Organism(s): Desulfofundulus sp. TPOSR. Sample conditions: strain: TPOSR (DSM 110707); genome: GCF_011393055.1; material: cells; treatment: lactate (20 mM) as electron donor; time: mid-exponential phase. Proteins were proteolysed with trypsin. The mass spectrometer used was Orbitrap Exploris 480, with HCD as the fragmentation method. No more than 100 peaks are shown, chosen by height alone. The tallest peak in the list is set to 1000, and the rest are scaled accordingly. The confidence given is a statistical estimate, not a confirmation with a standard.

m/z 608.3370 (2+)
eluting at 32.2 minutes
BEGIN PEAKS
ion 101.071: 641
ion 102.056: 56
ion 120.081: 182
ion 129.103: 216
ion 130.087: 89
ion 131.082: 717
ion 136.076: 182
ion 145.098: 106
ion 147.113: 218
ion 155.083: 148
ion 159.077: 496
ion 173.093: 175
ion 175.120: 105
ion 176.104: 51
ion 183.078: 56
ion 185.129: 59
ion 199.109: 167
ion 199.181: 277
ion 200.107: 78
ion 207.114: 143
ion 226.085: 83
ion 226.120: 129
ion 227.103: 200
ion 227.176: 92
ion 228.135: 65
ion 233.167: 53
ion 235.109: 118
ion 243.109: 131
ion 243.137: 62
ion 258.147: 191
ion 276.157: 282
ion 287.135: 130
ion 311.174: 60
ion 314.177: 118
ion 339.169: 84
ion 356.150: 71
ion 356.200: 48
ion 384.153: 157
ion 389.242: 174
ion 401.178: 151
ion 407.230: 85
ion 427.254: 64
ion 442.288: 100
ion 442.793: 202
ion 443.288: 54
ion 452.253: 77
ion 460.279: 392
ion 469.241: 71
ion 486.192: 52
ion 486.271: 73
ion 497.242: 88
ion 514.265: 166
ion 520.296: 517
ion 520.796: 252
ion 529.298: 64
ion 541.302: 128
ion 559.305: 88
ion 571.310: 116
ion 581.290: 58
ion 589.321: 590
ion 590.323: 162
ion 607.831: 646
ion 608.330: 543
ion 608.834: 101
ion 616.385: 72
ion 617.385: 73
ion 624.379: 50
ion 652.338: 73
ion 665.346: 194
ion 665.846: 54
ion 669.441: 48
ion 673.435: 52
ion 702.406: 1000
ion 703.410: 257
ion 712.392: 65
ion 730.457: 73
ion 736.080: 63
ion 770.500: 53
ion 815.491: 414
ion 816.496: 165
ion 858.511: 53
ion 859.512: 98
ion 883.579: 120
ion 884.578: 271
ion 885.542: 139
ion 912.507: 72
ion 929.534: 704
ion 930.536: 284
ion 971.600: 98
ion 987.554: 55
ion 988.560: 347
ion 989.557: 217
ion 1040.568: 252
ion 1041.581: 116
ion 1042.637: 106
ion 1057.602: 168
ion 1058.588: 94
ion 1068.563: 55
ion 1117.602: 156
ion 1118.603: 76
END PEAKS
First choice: EDRLIEALEK
Confidence: near certain, 99%
Mods: none
Formula: C52H90N14O19
Matched intensity: 30%
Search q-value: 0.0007
Source protein: Type II toxin-antitoxin system prevent-host-death family antitoxin (GFC01_16095, A0A6N7IV27)
Assignments:
* 147.113 = y1 +K
* 276.157 = y2 +E
* 389.242 = y3 +L
* 460.279 = y4 +A
* 589.321 = y5 +E
* 702.406 = y6 +I
* 815.491 = y7 +L
* 971.600 = y8 +R
* 401.178 = b3 +EDR
* 514.265 = b4 +L
* 314.177 = b5(2+) +I
* 129.103 = y1-H2O
* 130.087 = y1-NH3
* 258.147 = y2-H2O
* 571.310 = y5-H2O
* 384.153 = b3-NH3
* 497.242 = b4-NH3
* 102.056 = a1
* 486.271 = a4
* 427.254 = int LIEA
* 590.323 = y5 13C
* 703.410 = y6 13C
* 816.496 = y7 13C